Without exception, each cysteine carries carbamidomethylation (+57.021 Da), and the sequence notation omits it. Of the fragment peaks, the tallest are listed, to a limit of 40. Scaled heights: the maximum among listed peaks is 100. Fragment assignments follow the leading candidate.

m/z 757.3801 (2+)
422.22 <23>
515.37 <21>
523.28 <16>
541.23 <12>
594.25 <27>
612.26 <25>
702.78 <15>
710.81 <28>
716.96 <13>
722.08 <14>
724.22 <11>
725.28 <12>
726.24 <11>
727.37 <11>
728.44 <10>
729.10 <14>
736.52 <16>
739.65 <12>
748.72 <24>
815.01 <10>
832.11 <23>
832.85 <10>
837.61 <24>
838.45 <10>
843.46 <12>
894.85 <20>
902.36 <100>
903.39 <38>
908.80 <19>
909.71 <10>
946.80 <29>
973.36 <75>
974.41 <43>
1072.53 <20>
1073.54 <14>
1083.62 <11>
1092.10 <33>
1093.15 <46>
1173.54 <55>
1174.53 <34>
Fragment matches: 902.36 -> y7, 973.36 -> y8, 1072.53 -> y9, 1173.54 -> y10, 541.23 -> b6, 612.26 -> b7, 523.28 -> b6-H2O, 594.25 -> b7-H2O, 903.39 -> y7 isotope, 974.41 -> y8 isotope, 1073.54 -> y9 isotope, 1174.53 -> y10 isotope
Candidate: SPGVTVAPEMCPIR, high, 90%
Calculated monoisotopic mass: 1512.7429 Da
Mass error: +1.8 ppm
Intensity explained: 48%
Backbone bonds with an ion: 4 of 13
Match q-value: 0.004
Source protein: Fibrillin-1 (FBN1, P35555)

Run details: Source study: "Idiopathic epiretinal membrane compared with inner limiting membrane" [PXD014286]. Origin (species): Homo sapiens. Experimental condition: material: epiretinal membrane; clinical group: idiopathic epiretinal membrane. Proteolysis: trypsin. Instrument: Orbitrap Fusion, CID. The fragment scans are low resolution (about ±0.5 m/z).